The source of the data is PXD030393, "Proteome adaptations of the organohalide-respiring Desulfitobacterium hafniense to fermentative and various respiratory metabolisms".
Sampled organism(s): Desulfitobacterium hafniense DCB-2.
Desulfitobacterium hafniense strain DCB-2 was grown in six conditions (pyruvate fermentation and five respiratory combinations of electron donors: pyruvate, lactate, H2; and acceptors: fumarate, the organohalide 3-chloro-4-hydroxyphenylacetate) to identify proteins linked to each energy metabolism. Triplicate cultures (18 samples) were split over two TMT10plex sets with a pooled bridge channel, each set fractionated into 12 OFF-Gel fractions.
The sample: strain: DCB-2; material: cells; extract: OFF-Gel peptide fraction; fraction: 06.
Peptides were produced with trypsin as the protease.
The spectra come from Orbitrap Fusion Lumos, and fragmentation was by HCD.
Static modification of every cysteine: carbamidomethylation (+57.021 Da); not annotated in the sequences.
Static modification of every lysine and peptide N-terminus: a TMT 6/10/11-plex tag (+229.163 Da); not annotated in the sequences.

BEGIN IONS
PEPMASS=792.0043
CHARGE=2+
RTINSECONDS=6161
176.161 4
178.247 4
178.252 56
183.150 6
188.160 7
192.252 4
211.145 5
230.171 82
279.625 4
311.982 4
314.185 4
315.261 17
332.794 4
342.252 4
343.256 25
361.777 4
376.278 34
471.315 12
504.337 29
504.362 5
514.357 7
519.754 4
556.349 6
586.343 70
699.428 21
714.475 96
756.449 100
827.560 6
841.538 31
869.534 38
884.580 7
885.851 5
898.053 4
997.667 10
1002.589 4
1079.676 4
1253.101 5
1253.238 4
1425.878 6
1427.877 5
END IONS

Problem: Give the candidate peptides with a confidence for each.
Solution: LQDLGIPIQK
Confidence in the match: almost certain, 99%

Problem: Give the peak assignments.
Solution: 183.150 is internal-IP-CO; 211.145 is internal-IP; 230.171 is tag ion; 315.261 is a1; 343.256 is b1; 376.278 is y1; 471.315 is b2; 504.337 is y2; 586.343 is b3; 699.428 is b4; 714.475 is y4; 756.449 is b5; 827.560 is y5; 841.538 is a6; 869.534 is b6; 884.580 is y6; 997.667 is y7; 1079.676 is b8

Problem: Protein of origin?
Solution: PHP domain protein (Dhaf_3099, B8G061), residues 117 to 126.